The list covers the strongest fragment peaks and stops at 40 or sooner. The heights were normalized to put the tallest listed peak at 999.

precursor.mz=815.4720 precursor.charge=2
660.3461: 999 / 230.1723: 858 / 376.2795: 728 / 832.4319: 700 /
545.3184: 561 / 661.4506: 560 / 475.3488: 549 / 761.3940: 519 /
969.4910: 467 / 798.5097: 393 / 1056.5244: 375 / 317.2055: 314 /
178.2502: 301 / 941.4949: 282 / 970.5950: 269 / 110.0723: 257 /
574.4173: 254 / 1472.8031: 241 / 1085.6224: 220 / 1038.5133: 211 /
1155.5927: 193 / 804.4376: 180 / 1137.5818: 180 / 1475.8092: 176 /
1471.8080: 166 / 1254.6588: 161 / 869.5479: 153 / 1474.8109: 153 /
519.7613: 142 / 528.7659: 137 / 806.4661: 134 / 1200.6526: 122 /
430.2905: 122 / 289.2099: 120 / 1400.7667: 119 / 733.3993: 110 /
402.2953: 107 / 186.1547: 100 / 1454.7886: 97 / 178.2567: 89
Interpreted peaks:
ion	m/z
y1 +K(tmt)	376.2795
y2 +V	475.3488
y3 +V	574.4173
y4 +S	661.4506
y5 +H	798.5097
y6 +A	869.5479
y7 +T	970.5950
y8 +D	1085.6224
y9 +D	1200.6526
b1 +(tmt)-S	317.2055
b2 +L	430.2905
b3 +D	545.3184
b4 +D	660.3461
b5 +T	761.3940
b6 +A	832.4319
b7 +H	969.4910
b8 +S	1056.5244
b8^2	528.7659
b9 +V	1155.5927
b10 +V	1254.6588
b8-18	1038.5133
b8-18^2	519.7613
b9-18	1137.5818
a1	289.2099
a2	402.2953
a5	733.3993
a6	804.4376
a7	941.4949
parent-18^2	806.4661
imm(H)	110.0723
cleaved tag	230.1723
Rank 1: (tmt)-SLDDTAHSVVK(tmt)
Reliability: almost certain
Modifications: a TMT 6/10/11-plex tag on the N-terminus and a TMT 6/10/11-plex tag on K11
Elemental formula: C65[13C]8H122N16[15N]2O23
Matched intensity: 88%
Bond coverage: 10 of 10
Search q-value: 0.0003
Source protein: Glycolate oxidase iron-sulfur subunit (Dhaf_4384, B8FVI7)
Peptide ends: one end was not made by the enzyme

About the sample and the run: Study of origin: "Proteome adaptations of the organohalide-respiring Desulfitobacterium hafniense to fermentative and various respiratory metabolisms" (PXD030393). The sample derives from Desulfitobacterium hafniense DCB-2. The sample: strain: DCB-2; material: cells; extract: OFF-Gel peptide fraction; fraction: 05. Protease for the digest: trypsin. The fragmentation method was HCD, and the measurements were made on Orbitrap Fusion Lumos.